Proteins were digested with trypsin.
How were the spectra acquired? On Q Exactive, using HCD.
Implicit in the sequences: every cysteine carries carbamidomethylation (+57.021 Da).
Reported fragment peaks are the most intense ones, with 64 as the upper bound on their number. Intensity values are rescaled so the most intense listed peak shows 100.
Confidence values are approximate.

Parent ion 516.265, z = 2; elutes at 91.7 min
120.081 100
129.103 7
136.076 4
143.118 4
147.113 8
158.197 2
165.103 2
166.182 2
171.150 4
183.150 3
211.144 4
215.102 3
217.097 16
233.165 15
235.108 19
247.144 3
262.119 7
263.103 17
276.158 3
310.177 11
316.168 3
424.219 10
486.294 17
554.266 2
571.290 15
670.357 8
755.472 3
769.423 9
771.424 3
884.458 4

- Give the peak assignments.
  147.113 is y1 +K, 310.177 is y2 +Y, 424.219 is y3 +N, 571.290 is y4 +F, 670.357 is y5 +V, 769.423 is y6 +V, 884.458 is y7 +D, 263.103 is b2 +FD, 129.103 is y1-H2O, 554.266 is y4-NH3, 235.108 is a2, 215.102 is int(DV), 247.144 is int(VF), 262.119 is int(FN), 120.081 is immonium F, 136.076 is immonium Y

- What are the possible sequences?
  FDVVFNYK 99%

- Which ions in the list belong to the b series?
  b2.

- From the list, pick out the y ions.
  y1, y2, y3, y4, y5, y6 and y7.